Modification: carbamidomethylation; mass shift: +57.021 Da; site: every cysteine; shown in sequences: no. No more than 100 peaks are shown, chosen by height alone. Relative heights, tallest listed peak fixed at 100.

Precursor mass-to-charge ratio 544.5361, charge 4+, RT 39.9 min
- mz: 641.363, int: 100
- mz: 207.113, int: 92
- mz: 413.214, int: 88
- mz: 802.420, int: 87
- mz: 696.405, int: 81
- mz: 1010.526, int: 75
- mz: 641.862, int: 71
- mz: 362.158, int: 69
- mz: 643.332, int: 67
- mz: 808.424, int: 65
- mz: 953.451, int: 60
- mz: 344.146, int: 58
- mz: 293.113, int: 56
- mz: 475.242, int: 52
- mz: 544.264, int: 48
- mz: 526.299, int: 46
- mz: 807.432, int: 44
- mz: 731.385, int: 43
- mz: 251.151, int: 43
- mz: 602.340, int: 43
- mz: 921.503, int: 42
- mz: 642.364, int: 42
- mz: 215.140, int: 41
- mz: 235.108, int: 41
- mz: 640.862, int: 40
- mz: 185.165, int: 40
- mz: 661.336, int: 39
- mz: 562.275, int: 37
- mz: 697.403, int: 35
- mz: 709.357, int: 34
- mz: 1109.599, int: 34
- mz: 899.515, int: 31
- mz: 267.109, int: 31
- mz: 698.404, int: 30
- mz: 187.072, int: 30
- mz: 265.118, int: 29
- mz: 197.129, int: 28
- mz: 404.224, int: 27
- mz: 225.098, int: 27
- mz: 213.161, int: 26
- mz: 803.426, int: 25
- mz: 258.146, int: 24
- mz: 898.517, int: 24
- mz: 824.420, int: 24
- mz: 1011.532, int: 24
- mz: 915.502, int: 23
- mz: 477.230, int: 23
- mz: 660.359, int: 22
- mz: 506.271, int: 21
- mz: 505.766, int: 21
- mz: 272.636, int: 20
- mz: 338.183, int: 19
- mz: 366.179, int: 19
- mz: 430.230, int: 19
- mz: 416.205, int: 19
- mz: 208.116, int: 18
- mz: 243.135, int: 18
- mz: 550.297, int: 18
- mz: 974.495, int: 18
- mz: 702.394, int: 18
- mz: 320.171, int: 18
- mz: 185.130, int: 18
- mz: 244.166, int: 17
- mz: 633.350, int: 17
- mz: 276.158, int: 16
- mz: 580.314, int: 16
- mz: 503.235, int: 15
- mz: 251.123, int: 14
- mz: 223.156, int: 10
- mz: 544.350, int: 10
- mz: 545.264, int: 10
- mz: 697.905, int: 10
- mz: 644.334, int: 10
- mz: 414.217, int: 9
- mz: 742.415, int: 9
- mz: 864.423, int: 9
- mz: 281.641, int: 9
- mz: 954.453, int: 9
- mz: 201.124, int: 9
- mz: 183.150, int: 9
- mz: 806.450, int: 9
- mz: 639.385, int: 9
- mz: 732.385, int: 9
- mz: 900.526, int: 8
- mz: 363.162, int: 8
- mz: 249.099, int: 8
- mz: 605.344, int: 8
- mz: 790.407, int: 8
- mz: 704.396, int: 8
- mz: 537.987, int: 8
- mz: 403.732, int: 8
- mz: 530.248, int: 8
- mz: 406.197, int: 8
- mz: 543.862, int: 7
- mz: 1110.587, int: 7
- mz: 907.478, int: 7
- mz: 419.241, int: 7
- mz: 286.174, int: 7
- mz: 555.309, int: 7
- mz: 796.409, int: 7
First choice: SHHISVYEIVGEQGLLHEK
Reliability: firm, 99%
PTMs: none | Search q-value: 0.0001 | Observed mass: 2174.115 Da
Peak annotations:
* 185.165 = internal IV-CO
* 187.072 = internal GE
* 201.124 = internal IS
* 207.113 = y3^2
* 213.161 = internal IV
* 215.140 = internal EI-CO
* 223.156 = internal HI-CO
* 225.098 = b2
* 243.135 = internal EI
* 249.099 = internal HE-H2O
* 251.151 = internal HI
* 258.146 = y2-H2O
* 265.118 = internal YE-CO
* 267.109 = internal HE
* 272.636 = b5-H2O^2
* 276.158 = y2
* 281.641 = b5^2
* 293.113 = internal YE
* 320.171 = internal HIS-H2O
* 338.183 = internal HIS
* 344.146 = b3-H2O
* 362.158 = b3
* 363.162 = b3 iso1
* 403.732 = y7-H2O^2
* 404.224 = y7-NH3^2
* 406.197 = internal YEI
* 413.214 = y3
* 414.217 = y3 iso1
* 475.242 = b4
* 477.230 = b8^2
* 505.766 = y9^2
* 506.271 = y9^2 iso1
* 526.299 = y4
* 555.309 = y10^2
* 562.275 = b5
* 633.350 = a6
* 639.385 = y5
* 643.332 = b6-H2O
* 644.334 = b6-H2O iso1
* 661.336 = b6
* 696.405 = y6
* 697.403 = y6 iso1
* 698.404 = y6 iso2
* 806.450 = y7-H2O
* 807.432 = y14^2
* 953.451 = b8
* 954.453 = b8 iso1
* 1010.526 = y9
* 1011.532 = y9 iso1
* 1109.599 = y10

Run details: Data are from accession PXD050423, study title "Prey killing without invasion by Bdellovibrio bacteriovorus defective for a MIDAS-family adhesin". Sample details: organism: Escherichia coli prey with Bdellovibrio bacteriovorus predator; strain: B. bacteriovorus HD100 Δbd0875 on E. coli S17-1; material: empty bdelloplasts enriched by Percoll gradient; genotype: predator deletion of bd0875 (MIDAS adhesin). Proteolysis: trypsin. The spectra come from Q Exactive, and fragmentation was by HCD.